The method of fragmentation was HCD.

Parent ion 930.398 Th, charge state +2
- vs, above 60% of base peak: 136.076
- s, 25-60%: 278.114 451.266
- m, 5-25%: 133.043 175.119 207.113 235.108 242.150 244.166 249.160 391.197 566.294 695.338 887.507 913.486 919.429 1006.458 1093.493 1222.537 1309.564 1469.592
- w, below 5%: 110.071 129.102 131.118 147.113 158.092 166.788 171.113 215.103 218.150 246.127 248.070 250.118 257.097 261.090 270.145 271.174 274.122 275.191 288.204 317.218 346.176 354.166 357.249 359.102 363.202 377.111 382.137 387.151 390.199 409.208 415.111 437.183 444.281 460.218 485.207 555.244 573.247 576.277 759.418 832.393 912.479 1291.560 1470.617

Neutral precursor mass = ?
By the relation M = (m/z − 1.00728) × 2, M is 1858.781 Da.

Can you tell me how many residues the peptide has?
Its length is 15 residues.

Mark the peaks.
175.119 y1, 288.204 y2, 451.266 y3, 566.294 y4, 695.338 y5, 832.393 y6, 919.429 y7, 460.218 y7 2+, 1006.458 y8, 1093.493 y9, 1222.537 y10, 1309.564 y11, 1469.592 y12, 278.114 b2, 391.197 b3, 158.092 y1-NH3, 271.174 y2-NH3, 1291.560 y11-H2O, 250.118 a2, 363.202 a3, 246.127 int(IC[Carbamidomethyl]-CO), 248.070 int(C[Carbamidomethyl]S), 274.122 int(IC[Carbamidomethyl]), 359.102 int(C[Carbamidomethyl]SE-H2O), 377.111 int(C[Carbamidomethyl]SE), 382.137 int(HED), 437.183 int(YIC[Carbamidomethyl]), 110.071 imm. H, 133.043 imm. C(cam), 136.076 imm. Y

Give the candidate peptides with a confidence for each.
#1 [Carbamyl]-AYIC[Carbamidomethyl]SESSSHEDYIR, probability 0.99

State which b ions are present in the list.
b2 and b3.

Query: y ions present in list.
y1, y2, y3, y4, y5, y6, y7, y8, y9, y10, y11 and y12.